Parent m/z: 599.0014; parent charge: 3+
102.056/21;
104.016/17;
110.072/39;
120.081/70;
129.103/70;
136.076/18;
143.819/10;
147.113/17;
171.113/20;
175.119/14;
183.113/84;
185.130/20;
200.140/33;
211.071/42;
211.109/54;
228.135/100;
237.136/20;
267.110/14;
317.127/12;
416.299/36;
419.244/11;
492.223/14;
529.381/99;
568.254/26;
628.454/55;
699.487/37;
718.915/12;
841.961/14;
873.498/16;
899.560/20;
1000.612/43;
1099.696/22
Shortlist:
1. LNMAEHVTEAAVIIRK (near certain, 99%)
Chemical formula: C78H135N23O23S
Calculated monoisotopic mass: 1793.9822 Da
Bonds covered: 10 of 15
Protein match: Surfactin synthase subunit 2 (srfAB, Q04747)
Position in protein: 877-892
Ions assigned: {"102.06": "Imm-E", "110.07": "Imm-H", "129.10": "y1-H2O", "147.11": "y1", "171.11": "int AV", "200.14": "a2", "211.11": "b2-NH3", "228.14": "b2", "237.14": "int HV", "267.11": "int EH", "317.13": "int NMA", "416.30": "y3", "529.38": "y4", "628.45": "y5", "699.49": "y6", "718.92": "y13 2+", "899.56": "y8", "1000.61": "y9", "1099.70": "y10"}

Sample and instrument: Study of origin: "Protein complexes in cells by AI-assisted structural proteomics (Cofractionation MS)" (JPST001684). The sample was obtained from Bacillus subtilis subsp. subtilis str. 168. Recorded for this sample: strain: 168. The enzyme used for digestion was trypsin. The experiment used Q Exactive as its mass spectrometer.